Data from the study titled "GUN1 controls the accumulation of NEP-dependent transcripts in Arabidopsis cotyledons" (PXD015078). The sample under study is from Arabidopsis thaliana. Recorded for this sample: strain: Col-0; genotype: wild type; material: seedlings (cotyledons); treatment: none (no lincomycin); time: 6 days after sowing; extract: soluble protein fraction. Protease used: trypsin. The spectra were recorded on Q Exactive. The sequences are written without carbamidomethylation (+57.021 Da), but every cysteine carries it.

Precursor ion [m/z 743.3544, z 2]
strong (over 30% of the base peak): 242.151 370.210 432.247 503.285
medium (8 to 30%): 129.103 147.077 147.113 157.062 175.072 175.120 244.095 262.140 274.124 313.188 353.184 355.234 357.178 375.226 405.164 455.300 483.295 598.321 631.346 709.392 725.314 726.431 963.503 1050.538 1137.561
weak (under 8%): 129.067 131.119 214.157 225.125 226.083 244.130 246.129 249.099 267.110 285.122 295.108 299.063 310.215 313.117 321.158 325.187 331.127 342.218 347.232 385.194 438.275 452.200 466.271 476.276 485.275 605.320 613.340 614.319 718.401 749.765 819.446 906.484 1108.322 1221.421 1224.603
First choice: SSSSSSGSTLEETVK
Posterior probability: 99%
Modifications: none | Formula: C58H100N16O29 | Calculated mass: 1484.6842 Da | Explained intensity: 20% | Bonds covered: 12 of 14 | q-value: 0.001 | Cleavage: one end was not made by the enzyme
Marked peaks:
- y1, 147.113
- y3, 347.232
- y4, 476.276
- y5, 605.320
- y6, 718.401
- y7, 819.446
- y8, 906.484
- y9, 963.503
- y10, 1050.538
- y11, 1137.561
- y12, 1224.603
- b2, 175.072
- y1-H2O, 129.103
- b2-H2O, 157.062
- b3-H2O, 244.095
- b4-H2O, 331.127
- a2, 147.077